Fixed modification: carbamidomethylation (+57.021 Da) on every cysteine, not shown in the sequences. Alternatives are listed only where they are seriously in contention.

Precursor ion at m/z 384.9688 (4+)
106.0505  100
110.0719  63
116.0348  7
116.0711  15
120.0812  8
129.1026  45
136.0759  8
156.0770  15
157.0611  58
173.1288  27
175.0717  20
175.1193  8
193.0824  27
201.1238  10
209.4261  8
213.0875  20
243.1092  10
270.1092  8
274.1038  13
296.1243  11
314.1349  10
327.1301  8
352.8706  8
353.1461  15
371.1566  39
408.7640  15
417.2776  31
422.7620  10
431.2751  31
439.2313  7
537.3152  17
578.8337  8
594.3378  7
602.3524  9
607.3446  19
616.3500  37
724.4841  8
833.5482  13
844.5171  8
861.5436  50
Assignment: KVLRQVHPDTGISS
Reliability: 90%
Modified residues: none
Monoisotopic mass: 1535.8420 Da
Error: +2.7 ppm
Matched intensity: 65%
Bond coverage: 6 of 13
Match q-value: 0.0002
Neutral mass: 1535.846 Da
Residues the ladder does not order: K1-V6, P8-D9, T10-G11
Peak assignments: y1 = 106.0505; imm. H = 110.0719; internal IS-CO = 173.1288; y2-H2O = 175.0717; y2 = 193.0824; internal IS = 201.1238; internal PD = 213.0875; internal DTG = 274.1038; internal PDT-H2O = 296.1243; internal PDT = 314.1349; internal PDTG = 371.1566; b7-NH3(2+) = 422.7620; b7(2+) = 431.2751; b9(2+) = 537.3152; b10-H2O(2+) = 578.8337; b11-H2O(2+) = 607.3446; b11(2+) = 616.3500; b6 = 724.4841; a7 = 833.5482; b7-NH3 = 844.5171; b7 = 861.5436

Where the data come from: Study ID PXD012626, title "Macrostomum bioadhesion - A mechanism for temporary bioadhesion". Organism of origin: Macrostomum lignano. Recorded for this sample: strain: DV1; material: tail tissue; extract: deglycosylated. Enzyme: Lys-N. The instrument was Q Exactive, and the fragmentation method was HCD.